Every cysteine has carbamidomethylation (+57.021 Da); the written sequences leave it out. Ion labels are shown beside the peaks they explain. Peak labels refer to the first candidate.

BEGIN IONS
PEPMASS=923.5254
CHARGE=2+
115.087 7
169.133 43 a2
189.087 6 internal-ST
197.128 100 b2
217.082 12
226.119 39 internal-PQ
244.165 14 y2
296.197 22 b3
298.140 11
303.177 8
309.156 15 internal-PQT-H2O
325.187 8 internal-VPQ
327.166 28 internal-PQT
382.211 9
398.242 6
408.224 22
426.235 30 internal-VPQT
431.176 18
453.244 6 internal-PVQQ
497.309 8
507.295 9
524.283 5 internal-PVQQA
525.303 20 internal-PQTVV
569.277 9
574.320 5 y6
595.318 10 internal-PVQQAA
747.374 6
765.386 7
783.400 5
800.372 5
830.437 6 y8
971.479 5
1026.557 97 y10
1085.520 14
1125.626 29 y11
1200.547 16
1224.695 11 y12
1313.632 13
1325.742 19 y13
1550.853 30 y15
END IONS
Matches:
1. PVVPQTVVPVQQAASTPK (0.99)
Modified residues: none
Theoretical neutral mass: 1845.0360 Da
Precursor error: +0.1 ppm
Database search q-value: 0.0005
Neutral mass: 1845.036 Da

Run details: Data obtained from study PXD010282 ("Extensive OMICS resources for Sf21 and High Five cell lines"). Species in the dataset: Spodoptera frugiperda and Trichoplusia ni. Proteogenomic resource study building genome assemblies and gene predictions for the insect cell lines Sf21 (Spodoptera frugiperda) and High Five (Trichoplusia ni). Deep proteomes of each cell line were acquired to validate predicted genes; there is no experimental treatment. Conditions of this sample: strain: Sf21; material: cells; extract: tryptic peptides, high pH reversed-phase prefractionated; method: MaxQuant Andromeda peak list, HCD FTMS. Enzyme: trypsin. Processing: isotope clusters collapsed and converted to charge 1; other peaks left as measured.